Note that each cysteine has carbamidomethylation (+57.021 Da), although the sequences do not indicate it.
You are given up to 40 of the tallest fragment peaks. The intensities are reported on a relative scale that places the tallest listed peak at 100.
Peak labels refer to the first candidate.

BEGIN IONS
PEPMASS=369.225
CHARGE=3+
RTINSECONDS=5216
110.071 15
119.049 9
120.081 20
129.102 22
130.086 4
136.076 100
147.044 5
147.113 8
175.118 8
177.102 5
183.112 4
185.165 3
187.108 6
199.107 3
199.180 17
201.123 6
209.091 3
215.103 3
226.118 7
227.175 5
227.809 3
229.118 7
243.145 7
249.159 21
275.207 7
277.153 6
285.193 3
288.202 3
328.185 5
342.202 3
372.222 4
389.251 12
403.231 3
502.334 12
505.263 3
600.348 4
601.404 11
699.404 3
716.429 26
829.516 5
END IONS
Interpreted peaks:
129.102: y1-H2O+
130.086: y1-NH3+
136.076: imm(Y)
147.113: y1+
187.108: internal DV-CO
199.180: internal LL-CO
201.123: internal LD-CO
215.103: internal DV
227.175: internal LL
229.118: internal LD
243.145: internal NK
249.159: a2+
275.207: y2+
277.153: b2+
328.185: internal LDV
342.202: internal LLD
372.222: b3-H2O+
389.251: y3+
502.334: y4+
505.263: b4+
601.404: y5+
699.404: b6-H2O+
716.429: y6+
829.516: y7+
Candidate sequences:
#1 YLLDVLNKK: high, 99%
Mods: none
Chemical formula: C52H88N12O14
Monoisotopic mass: 1104.6543 Da
Intensity explained: 75%
Precursor neutral mass: 1104.653 Da

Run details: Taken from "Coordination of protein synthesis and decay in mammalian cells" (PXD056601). Taxonomy: Mus musculus. Digestion: trypsin. Spectra from Orbitrap Exploris 480, fragmentation method HCD.